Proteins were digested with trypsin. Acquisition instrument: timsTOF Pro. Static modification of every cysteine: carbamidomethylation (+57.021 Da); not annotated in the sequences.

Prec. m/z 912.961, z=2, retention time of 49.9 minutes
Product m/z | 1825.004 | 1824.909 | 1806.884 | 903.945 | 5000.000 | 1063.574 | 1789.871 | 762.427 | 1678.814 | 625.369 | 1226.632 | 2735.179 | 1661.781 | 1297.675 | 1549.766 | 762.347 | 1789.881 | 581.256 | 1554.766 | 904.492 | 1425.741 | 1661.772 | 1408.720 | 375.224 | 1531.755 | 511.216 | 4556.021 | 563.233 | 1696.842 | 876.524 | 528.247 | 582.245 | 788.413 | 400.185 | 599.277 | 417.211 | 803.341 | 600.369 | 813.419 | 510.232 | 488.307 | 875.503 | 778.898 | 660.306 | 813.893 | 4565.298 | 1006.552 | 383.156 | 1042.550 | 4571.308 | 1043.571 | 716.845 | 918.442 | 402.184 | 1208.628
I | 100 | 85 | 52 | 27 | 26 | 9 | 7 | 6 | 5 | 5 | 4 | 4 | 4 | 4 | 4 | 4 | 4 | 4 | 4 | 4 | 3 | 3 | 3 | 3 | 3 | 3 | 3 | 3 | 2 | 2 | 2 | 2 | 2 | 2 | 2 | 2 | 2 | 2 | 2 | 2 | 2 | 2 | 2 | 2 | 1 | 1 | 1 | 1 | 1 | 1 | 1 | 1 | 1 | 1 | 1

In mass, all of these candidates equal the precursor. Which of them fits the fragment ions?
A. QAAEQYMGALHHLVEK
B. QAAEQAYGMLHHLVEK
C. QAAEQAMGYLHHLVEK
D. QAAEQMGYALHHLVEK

It's B: QAAEQAYGMLHHLVEK.

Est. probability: 99%
Identified fragments: 375.224 [y3], 488.307 [y4], 625.369 [y5], 762.427 [y6], 875.503 [y7], 1006.552 [y8], 1063.574 [y9], 1226.632 [y10], 1297.675 [y11], 1425.741 [y12], 1554.766 [y13], 813.419 [y14^2], 1696.842 [y15], 400.185 [b4], 528.247 [b5], 599.277 [b6], 762.347 [b7], 1549.766 [b14], 1678.814 [b15], 1208.628 [y10-18], 1408.720 [y12-17], 383.156 [b4-17], 510.232 [b5-18], 511.216 [b5-17], 582.245 [b6-17], 660.306 [b12-18^2], 716.845 [b13-18^2], 1531.755 [b14-18], 1661.772 [b15-17], 903.945 [parent-18^2], 1824.909 [parent]